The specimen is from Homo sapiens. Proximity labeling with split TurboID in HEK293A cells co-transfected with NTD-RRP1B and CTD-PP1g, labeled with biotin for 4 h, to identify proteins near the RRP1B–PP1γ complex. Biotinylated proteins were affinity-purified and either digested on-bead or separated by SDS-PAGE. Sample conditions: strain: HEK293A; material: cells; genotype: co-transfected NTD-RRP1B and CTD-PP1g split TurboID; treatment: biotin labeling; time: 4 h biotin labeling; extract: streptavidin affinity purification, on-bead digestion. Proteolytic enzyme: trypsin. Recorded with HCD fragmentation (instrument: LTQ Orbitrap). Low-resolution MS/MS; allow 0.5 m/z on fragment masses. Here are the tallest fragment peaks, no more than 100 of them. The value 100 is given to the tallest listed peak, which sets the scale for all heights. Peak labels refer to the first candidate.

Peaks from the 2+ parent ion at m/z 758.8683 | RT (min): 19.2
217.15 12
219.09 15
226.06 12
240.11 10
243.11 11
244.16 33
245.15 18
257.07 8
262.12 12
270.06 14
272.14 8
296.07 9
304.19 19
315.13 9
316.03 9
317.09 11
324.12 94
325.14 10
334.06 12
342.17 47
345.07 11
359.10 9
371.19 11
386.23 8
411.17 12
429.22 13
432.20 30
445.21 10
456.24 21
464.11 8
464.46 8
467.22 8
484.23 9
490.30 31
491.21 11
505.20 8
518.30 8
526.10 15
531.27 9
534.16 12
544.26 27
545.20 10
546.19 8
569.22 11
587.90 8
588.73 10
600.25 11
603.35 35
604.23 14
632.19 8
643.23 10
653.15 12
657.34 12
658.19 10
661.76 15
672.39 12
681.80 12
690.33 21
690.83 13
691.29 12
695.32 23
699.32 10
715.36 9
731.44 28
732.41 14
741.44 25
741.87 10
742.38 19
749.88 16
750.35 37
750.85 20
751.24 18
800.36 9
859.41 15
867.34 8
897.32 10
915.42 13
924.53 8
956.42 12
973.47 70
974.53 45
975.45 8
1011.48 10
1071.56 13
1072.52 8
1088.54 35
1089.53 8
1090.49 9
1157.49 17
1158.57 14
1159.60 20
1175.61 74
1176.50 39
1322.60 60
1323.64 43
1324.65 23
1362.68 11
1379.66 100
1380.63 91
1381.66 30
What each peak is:
304.19  y2 +ER
490.30  y3 +W
603.35  y4 +L
731.44  y5 +K
859.41  y6 +Q
973.47  y7 +N
1088.54  y8 +D
1175.61  y9 +S
1322.60  y10 +F
1379.66  y11 +G
690.33  y11²⁺
342.17  b3 +HGF
429.22  b4 +S
544.26  b5 +D
1071.56  y8-NH3
1362.68  y11-NH3
324.12  b3-H2O
411.17  b4-H2O
750.35  p-H2O²⁺
491.21  y3 M+1
545.20  b5 M+1
604.23  y4 M+1
732.41  y5 M+1
974.53  y7 M+1
1072.52  y8-NH3 M+1
1089.53  y8 M+1
1176.50  y9 M+1
1323.64  y10 M+1
1380.63  y11 M+1
Rank 1: HGFSDNQKLWER 99%
Elemental formula: C67H97N21O20; Cleavages seen: 10 of 11; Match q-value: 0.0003; Protein match: PEST proteolytic signal-containing nuclear protein (PCNP, Q8WW12); Location: 153-164; Taxon: Homo sapiens; Residues whose order the peaks leave open: E11-R12